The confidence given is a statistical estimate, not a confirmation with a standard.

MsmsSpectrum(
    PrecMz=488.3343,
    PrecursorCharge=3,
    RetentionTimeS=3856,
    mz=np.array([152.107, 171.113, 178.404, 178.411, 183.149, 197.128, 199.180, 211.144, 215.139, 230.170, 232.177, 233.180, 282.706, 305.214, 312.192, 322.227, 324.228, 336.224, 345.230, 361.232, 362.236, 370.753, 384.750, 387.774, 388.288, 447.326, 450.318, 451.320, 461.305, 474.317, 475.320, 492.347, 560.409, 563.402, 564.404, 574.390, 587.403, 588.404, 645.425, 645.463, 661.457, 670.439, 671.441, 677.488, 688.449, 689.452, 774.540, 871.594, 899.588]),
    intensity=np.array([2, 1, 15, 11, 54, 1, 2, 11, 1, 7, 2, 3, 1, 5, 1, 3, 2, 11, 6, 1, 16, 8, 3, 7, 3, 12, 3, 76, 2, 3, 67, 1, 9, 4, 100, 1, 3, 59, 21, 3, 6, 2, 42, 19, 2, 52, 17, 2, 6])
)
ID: [TMTpro]-GLLTPIIK[TMTpro]
Conf.: confident
Elemental formula: C57[13C]14H125N11[15N]4O16 | Monoisotopic mass: 1461.9780 Da | Mass error: +2.1 ppm | Share of listed intensity explained: 82% | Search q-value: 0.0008 | Order not fixed by the main ion series: none
Annotation: 564.404 (y2), 451.320 (y1), 475.320 (b2), 588.404 (b3), 183.149 (internal PI-CO), 689.452 (b4), 671.441 (b4-H2O), 677.488 (y3), 774.540 (y4), 362.236 (b1), 447.326 (a2), 211.144 (internal PI), 560.409 (a3), 387.774 (y4++), 661.457 (a4), 899.588 (b6), 305.214 (intact tag), 324.228 (internal PII), 871.594 (a6), 197.128 (internal LT-H2O), 282.706 (y2++), 312.192 (internal LTP), 215.139 (internal LT)

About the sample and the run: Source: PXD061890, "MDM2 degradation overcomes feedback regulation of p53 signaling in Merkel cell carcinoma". Species sampled: Homo sapiens. Cleaved with trypsin. Instrument: Orbitrap Fusion Lumos; fragmentation: HCD.